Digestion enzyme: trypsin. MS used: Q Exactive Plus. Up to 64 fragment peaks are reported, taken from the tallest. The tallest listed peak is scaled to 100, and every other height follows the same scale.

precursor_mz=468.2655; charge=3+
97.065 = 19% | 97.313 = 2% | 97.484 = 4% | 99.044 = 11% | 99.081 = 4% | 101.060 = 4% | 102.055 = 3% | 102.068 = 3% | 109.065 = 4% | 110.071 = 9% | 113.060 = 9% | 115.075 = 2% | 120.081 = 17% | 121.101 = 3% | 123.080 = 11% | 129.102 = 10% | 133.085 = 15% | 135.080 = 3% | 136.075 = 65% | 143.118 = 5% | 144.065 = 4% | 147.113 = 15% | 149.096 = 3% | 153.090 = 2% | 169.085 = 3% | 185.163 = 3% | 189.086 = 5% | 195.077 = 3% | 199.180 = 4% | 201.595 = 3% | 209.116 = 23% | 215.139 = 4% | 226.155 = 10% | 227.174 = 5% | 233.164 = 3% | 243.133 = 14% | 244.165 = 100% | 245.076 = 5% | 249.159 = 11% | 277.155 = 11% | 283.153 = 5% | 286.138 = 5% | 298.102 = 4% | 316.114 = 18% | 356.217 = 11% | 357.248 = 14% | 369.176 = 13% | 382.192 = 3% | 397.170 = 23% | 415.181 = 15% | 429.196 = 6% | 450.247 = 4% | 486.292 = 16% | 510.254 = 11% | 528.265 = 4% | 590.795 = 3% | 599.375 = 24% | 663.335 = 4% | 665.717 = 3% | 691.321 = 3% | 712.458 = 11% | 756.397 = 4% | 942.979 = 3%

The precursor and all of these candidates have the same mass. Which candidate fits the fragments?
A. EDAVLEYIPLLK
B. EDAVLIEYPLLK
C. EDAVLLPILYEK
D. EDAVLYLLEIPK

Which one? D, EDAVLYLLEIPK. Per candidate, the matched b and y ions number 5 for A, 5 for B, 5 for C and 11 for D.

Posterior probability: 0.99
Peak assignments: 147.113 y1 +K, 244.165 y2 +P, 357.248 y3 +I, 486.292 y4 +E, 599.375 y5 +L, 712.458 y6 +L, 245.076 b2 +ED, 316.114 b3 +A, 415.181 b4 +V, 528.265 b5 +L, 691.321 b6 +Y, 129.102 y1-H2O, 226.155 y2-H2O, 298.102 b3-H2O, 397.170 b4-H2O, 510.254 b5-H2O, 102.055 a1, 663.335 a6, 199.180 int LL-CO, 215.139 int LE-CO, 227.174 int LL, 243.133 int LE, 249.159 int LY-CO, 277.155 int LY, 286.138 int DAV, 356.217 int LLE, 136.075 immonium Y